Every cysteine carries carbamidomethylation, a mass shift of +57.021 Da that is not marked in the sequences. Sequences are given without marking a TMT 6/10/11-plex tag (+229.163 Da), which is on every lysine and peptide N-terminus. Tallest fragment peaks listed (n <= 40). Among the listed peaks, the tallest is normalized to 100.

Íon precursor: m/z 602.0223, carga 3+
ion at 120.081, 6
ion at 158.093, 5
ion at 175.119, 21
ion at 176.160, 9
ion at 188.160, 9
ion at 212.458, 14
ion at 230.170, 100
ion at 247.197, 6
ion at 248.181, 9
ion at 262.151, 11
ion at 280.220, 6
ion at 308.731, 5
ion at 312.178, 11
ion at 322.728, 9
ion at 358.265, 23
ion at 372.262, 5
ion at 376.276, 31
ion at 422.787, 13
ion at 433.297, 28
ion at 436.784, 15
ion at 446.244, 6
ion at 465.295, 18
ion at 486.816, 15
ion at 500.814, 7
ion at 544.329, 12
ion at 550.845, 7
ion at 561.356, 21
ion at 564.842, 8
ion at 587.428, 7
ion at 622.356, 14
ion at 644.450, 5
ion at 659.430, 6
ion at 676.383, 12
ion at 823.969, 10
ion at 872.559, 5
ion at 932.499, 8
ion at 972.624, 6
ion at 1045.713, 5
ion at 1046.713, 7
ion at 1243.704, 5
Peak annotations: 230.17 = intact tag | 322.73 = b2^2+ | 358.27 = y1-H2O | 372.26 = b3^2+ | 376.28 = y1 | 433.30 = y2 | 436.78 = b4^2+ | 465.30 = b5^2+ | 500.81 = b6^2+ | 544.33 = y3-NH3 | 561.36 = y3 | 564.84 = b7^2+ | 587.43 = b1 | 622.36 = b8^2+ | 644.45 = b2 | 676.38 = y4 | 872.56 = b4 | 932.50 = y7 | 1243.70 = b8
Ranking: {"KGVEGAQN(+0.98)QGK": "near certain"}
Molecular formula: C69[13C]12H137N18[15N]3O24
Calculated mass: 1803.0459 Da
Error: -0.5 ppm
Backbone bonds with an ion: 10 of 10
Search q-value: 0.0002
Protein match: Ribosome-binding protein 1 (Rrbp1, Q99PL5)
Neutral mass: 1803.045 Da

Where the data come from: The sample was sourced from Mus musculus. The sample: material: liver. Proteins were digested with trypsin. The mass spectrometer used for acquisition was Q Exactive HF.